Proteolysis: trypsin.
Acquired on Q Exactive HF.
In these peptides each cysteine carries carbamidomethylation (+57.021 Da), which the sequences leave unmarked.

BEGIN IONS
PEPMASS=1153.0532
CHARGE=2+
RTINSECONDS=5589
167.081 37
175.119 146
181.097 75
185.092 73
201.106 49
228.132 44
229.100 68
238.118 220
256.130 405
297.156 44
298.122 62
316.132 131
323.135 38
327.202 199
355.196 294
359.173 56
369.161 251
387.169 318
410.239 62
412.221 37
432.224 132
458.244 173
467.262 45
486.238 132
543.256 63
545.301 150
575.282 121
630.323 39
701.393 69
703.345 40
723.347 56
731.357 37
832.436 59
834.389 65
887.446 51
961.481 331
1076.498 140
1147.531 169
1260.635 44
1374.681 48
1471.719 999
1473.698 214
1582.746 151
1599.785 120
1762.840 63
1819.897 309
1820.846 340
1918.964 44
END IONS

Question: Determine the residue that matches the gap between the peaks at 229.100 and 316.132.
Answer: The gap amounts to 87.032; the matching residue is serine (S) at residue mass 87.032.

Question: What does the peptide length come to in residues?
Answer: 21 residues in total.

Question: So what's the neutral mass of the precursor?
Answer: The calculation (m/z − 1.00728) × 2 returns 2304.092 Da.

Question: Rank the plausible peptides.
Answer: MPSAVGYQPNLADEMGVLQER - 99%

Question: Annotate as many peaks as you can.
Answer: [(167.08, "int(PS-H2O)"), (175.12, "y1"), (185.09, "int(PS)"), (201.11, "a2"), (228.13, "int(NL)"), (229.10, "b2"), (238.12, "int(PSA-H2O)"), (256.13, "int(PSA)"), (298.12, "b3-H2O"), (316.13, "b3"), (355.20, "int(PSAV)"), (359.17, "a4"), (369.16, "b4-H2O"), (387.17, "b4"), (412.22, "int(PSAVG)"), (432.22, "y3"), (458.24, "a5"), (486.24, "b5"), (543.26, "b6"), (545.30, "y4"), (575.28, "int(PSAVGY)"), (701.39, "y6"), (832.44, "y7"), (834.39, "b8"), (961.48, "y8"), (1076.50, "y9"), (1147.53, "y10"), (1260.64, "y11"), (1374.68, "y12"), (1471.72, "y13"), (1582.75, "y14-NH3"), (1599.79, "y14"), (1762.84, "y15"), (1819.90, "y16"), (1918.96, "y17")]

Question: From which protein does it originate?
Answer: ATP synthase subunit beta (atpD, A0A4Y3QHD2, Microbacterium testaceum), residues 279 to 299; number of other genes with the same peptide: 1.

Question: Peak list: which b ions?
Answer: b2, b3, b4, b5, b6 and b8.